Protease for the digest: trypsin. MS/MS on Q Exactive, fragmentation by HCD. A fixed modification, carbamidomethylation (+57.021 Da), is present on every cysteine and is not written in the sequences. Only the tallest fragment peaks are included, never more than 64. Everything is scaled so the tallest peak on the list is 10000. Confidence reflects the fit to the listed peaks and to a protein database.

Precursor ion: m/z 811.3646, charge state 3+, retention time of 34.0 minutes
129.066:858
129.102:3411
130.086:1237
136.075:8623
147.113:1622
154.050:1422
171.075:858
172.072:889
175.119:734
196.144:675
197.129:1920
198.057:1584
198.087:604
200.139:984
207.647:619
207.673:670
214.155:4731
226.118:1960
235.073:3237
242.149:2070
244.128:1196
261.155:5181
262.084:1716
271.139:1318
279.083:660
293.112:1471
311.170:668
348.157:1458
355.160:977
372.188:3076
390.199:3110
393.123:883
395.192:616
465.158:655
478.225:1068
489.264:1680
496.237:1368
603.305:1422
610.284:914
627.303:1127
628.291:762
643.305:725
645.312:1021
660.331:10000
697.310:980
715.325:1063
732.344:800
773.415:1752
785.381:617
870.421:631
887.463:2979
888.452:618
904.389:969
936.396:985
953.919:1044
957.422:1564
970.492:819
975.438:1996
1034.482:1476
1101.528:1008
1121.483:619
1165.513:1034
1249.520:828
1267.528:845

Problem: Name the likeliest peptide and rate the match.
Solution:
1. QISTTNSAGDYEMM[Oxidation]NIGNVENK | fairly confident

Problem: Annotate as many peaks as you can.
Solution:
129.066: internal-AG
129.102: y1-H2O
130.086: y1-NH3
136.075: imm. Y
147.113: y1
172.072: internal-GN
214.155: a2
242.149: b2
244.128: y2-NH3
261.155: y2
262.084: internal-M[Oxidation]N
271.139: internal-GNV
279.083: internal-MM[Oxidation]
293.112: internal-YE
311.170: b3-H2O
372.188: y3-H2O
390.199: y3
393.123: internal-MM[Oxidation]N
465.158: internal-GDYE
489.264: y4
603.305: y5
627.303: b6-H2O
628.291: b6-NH3
643.305: y6-NH3
645.312: b6
660.331: y6
715.325: b7-NH3
732.344: b7
773.415: y7
785.381: b8-H2O
870.421: y8-NH3
887.463: y8
957.422: b10-H2O
970.492: y9-CH4SO
975.438: b10
1034.482: y9
1101.528: y10-CH4SO
1121.483: b11-NH3
1165.513: y10
1249.520: b12-H2O
1267.528: b12

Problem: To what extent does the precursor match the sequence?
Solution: theoretical_mz=811.3617; error=+3.6 ppm.

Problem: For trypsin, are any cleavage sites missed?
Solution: Zero missed sites.

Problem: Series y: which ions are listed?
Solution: y1, y2, y3, y4, y5, y6, y7, y8, y9 and y10.

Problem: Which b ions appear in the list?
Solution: b2, b6, b7, b10 and b12.